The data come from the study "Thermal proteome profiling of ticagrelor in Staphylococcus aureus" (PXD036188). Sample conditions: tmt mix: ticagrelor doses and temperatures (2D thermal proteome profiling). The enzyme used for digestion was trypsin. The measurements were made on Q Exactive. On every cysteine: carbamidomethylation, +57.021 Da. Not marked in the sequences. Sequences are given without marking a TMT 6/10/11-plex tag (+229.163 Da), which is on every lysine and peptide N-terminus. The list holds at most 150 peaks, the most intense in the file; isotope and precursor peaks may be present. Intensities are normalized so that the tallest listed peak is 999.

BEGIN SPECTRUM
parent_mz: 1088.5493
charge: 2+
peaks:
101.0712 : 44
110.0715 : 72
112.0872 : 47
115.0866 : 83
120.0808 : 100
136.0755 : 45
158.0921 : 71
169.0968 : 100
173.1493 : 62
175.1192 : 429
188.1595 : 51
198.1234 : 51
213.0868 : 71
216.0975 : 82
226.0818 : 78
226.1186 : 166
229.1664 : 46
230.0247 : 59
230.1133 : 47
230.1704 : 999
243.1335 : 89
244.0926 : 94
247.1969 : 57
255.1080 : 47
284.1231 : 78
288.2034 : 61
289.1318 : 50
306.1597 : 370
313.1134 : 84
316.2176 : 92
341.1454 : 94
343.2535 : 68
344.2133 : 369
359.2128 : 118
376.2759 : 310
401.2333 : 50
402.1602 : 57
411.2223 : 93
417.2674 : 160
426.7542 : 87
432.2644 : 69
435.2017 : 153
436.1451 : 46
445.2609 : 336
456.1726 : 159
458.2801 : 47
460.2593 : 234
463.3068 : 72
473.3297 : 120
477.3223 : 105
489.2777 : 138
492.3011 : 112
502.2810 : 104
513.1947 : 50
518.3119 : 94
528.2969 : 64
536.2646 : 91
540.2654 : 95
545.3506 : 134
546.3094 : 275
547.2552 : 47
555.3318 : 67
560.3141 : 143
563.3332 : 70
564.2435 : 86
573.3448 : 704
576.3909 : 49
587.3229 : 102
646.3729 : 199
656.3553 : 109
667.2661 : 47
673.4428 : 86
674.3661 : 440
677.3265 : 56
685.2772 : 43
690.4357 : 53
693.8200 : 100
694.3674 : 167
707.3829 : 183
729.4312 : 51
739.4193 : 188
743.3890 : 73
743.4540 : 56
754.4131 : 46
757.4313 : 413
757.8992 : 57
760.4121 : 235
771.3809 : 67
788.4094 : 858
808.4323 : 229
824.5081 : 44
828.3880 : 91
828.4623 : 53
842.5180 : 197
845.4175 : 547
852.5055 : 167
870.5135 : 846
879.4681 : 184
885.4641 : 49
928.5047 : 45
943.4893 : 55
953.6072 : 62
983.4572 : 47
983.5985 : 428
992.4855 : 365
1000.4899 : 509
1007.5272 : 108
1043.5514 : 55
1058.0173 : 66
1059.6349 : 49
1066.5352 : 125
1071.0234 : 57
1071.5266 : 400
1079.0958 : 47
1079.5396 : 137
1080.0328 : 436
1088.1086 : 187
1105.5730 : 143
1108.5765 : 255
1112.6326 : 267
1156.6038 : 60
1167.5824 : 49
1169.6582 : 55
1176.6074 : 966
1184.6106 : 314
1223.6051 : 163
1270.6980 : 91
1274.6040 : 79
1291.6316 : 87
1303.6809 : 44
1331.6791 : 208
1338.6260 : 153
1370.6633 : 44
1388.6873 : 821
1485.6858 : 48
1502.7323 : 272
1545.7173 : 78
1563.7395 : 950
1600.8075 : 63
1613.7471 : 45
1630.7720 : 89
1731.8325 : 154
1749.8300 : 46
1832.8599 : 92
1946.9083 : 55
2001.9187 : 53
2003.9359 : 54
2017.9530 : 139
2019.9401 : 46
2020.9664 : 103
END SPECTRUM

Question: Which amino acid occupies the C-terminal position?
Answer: Arginine, i.e. R.

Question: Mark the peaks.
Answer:
  175.1192 y1
  306.1597 y2
  435.2017 y3
  564.2435 y4
  677.3265 y5
  845.4175 y7
  992.4855 y8
  1105.5730 y9
  1176.6074 y10
  1291.6316 y11
  1388.6873 y12
  1502.7323 y13
  1731.8325 y15
  344.2133 b1
  445.2609 b2
  546.3094 b3
  674.3661 b4
  788.4094 b5
  885.4641 b6
  1000.4899 b7
  1071.5266 b8
  1184.6106 b9
  1331.6791 b10
  158.0921 y1-NH3
  289.1318 y2-NH3
  828.3880 y7-NH3
  1274.6040 y11-NH3
  528.2969 b3-H2O
  656.3553 b4-H2O
  771.3809 b5-NH3
  983.4572 b7-NH3
  1167.5824 b9-NH3
  316.2176 a1
  417.2674 a2
  518.3119 a3
  646.3729 a4
  760.4121 a5
  1303.6809 a10
  1079.5396 precursor-H2O++
  1080.0328 precursor-NH3++
  169.0968 int PA
  213.0868 int PD
  230.1133 int TQ
  243.1335 int IE
  284.1231 int PDA
  411.2223 int PAIE
  540.2654 int PAIEE
  101.0712 Imm-Q
  112.0872 Imm-R-NH3
  120.0808 Imm-F
  230.1704 whole tag

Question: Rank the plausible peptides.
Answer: NTTQNPDAIFPAIEEMR, probability 99%